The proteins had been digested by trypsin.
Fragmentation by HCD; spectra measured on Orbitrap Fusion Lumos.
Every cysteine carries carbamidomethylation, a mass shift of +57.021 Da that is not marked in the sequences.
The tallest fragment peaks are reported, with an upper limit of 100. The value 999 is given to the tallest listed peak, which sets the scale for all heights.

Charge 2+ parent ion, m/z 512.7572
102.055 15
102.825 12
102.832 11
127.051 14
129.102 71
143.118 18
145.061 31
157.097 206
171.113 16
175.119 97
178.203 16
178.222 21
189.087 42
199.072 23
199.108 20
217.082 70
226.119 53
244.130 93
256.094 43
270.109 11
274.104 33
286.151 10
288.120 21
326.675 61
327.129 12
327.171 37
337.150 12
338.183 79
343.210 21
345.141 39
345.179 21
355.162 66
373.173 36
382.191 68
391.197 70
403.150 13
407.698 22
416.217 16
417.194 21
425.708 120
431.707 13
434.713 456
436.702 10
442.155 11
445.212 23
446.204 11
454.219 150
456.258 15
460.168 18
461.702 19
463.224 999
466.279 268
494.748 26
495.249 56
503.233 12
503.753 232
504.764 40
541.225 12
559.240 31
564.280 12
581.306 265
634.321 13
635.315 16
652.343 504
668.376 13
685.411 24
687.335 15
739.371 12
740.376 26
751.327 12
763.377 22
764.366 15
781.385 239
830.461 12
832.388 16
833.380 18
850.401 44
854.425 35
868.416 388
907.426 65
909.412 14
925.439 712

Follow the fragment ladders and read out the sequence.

The neutral mass of the precursor (m/z 512.7572, 2+) is 1023.500 Da.

y-ion series, C-terminus onward, starting at 19.018 (water plus a proton):
y1 175.119: +156.101 = R
y2 338.183: +163.064 = Y
y3 466.279: +128.096 = K
y4 581.306: +115.027 = D
y5 652.343: +71.037 = A
y6 781.385: +129.042 = E
y7 868.416: +87.031 = S
y8 925.439: +57.023 = G
Step from the last y ion to MH+: 99.07 = V

b-ion series, N-terminus onward, starting at 1.007 (a proton):
b? 157.097: +156.090 = a mass that would fit R, or G + V
b? 244.130: +87.033 = S
b? 373.173: +129.043 = E
b? 559.240: +186.067 = a mass that would fit W, or A + D, or E + G
b? 687.335: +128.095 = K
b? 850.401: +163.066 = Y
Gap from the last b ion to MH+ - H2O: 156.10 = R

The matched peptide reads VGSEADKYR and has a calculated mass of 1023.499 Da.

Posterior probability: 0.99
Peak identities:
463.22 y8^2
925.44 y8
652.34 y5
434.71 y7^2
868.42 y7
466.28 y3
581.31 y4
781.39 y6
503.75 precursor-H2O^2
157.10 b2
454.22 y8-H2O^2
175.12 y1
244.13 b3
338.18 y2
129.10 a2
217.08 int SE
391.20 y6^2
382.19 y6-H2O^2
355.16 b4-H2O
907.43 y8-H2O
326.68 y5^2
226.12 b3-H2O
850.40 b8
256.09 int GSE-H2O
189.09 int SE-CO
345.14 int GSEA
373.17 b4
274.10 int GSE
559.24 b6
145.06 int GS
199.07 int SE-H2O
763.38 y6-H2O
288.12 int SEA
345.18 a4
635.32 y5-NH3
832.39 b8-H2O
102.06 immonium E
687.34 b7
764.37 y6-NH3
127.05 int GS-H2O
403.15 int SEAD
564.28 y4-NH3
541.23 b6-H2O
270.11 int SEA-H2O